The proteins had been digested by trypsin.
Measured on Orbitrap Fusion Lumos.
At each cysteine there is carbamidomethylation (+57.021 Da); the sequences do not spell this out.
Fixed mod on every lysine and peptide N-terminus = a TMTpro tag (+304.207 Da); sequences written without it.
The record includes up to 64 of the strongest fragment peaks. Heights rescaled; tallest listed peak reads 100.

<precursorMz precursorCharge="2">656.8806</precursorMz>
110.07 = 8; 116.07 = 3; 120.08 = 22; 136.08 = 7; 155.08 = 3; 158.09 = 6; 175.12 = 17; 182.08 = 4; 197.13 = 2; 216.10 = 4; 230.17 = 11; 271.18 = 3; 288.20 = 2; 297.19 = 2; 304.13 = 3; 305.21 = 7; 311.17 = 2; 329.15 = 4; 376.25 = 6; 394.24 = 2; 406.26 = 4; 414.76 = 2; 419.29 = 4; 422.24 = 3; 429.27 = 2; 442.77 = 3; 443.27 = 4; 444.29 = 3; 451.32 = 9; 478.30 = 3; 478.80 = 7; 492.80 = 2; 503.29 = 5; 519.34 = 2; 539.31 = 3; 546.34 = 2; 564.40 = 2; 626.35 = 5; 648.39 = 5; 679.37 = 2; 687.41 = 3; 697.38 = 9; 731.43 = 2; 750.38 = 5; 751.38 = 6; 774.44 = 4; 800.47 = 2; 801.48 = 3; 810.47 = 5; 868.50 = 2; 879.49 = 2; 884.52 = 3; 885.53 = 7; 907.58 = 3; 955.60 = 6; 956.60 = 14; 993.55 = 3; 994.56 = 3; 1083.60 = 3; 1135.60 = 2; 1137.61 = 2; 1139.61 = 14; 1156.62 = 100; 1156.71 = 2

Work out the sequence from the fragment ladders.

The neutral mass calculated from the precursor m/z 656.8806 and charge 2+ is 1311.747 Da.

Reading the y ions from the C-terminus, with water plus a proton (19.018) as the start:
y1 175.12: +156.10 = R
y2 288.20: +113.08 = L/I
y4 503.29: +215.09 = a gap (could be N + T, or Q + S, in either order)
y6 687.41: +184.12 = a gap (could be A + L/I, in either order)
y7 774.44: +87.03 = S
Whole peptide (MH+) minus the last y ion: 538.31 = a gap (could be A + Y, or F + S, or H + P, after taking off the terminal +304.21, in either order)

b series | from N-terminus | start H+ (1.007):
b1 376.25: +375.24 = A with the terminal +304.21
b2 539.31: +163.06 = Y
b3 626.35: +87.04 = S
b4 697.38: +71.03 = A
b5 810.47: +113.09 = L/I

These steps get as far as AYSAL(215.09 Da)LR, leaving the gaps open. L = Leu or Ile.

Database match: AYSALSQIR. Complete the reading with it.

SQ weighs 215.091, for the gap of 215.09.
Its calculated mass is 1311.747 Da, and the precursor gives 1311.747.

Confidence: 99%
Peak identities: Imm-Y 136.08, y1-NH3 158.09, y1 175.12, y2-NH3 271.18, y2 288.20, intact tag 305.21, b1 376.25, y4 503.29, b2 539.31, b3 626.35, b4-H2O 679.37, y6 687.41, b4 697.38, y7 774.44, b5 810.47, b6-H2O 879.49